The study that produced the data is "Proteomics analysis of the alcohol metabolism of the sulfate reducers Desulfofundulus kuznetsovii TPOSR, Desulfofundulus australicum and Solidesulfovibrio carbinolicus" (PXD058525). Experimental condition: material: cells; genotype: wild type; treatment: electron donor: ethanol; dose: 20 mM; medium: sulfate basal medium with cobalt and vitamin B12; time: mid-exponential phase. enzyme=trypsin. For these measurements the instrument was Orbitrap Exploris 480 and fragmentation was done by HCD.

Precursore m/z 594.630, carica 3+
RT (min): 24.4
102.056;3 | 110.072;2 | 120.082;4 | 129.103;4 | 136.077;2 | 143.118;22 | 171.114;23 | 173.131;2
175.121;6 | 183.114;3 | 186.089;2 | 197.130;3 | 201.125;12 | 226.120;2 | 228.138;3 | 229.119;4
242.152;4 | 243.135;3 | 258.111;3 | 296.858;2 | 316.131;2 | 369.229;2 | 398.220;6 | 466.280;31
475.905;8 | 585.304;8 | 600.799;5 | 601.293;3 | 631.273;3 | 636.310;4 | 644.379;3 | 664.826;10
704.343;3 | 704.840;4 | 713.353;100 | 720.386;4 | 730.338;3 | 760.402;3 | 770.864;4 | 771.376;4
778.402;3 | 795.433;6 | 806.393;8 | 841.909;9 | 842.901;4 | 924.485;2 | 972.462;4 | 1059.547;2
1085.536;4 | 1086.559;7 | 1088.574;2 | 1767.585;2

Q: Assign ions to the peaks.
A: y1 (175.121) | y6 (795.433) | y6²⁺ (398.220) | y7 (924.485) | y9²⁺ (600.799) | y10²⁺ (636.310) | y11²⁺ (664.826) | y12²⁺ (713.353) | y13²⁺ (770.864) | y14²⁺ (806.393) | y15²⁺ (841.909) | b2 (171.114) | b3 (242.152) | y6-NH3 (778.402) | y12-H2O²⁺ (704.343) | y12-NH3²⁺ (704.840) | a2 (143.118) | int(PGA) (226.120) | int(AAD) (258.111) | int(PGAFEE) (631.273) | immonium E (102.056) | immonium F (120.082) | immonium Y (136.077)

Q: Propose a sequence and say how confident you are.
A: VAADPGAFEEPGFYRR 99%

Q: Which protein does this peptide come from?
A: RNA methyltransferase RsmF (C3Y92_00160, A0A4P6HV43, Solidesulfovibrio carbinolicus), residues 128 to 143.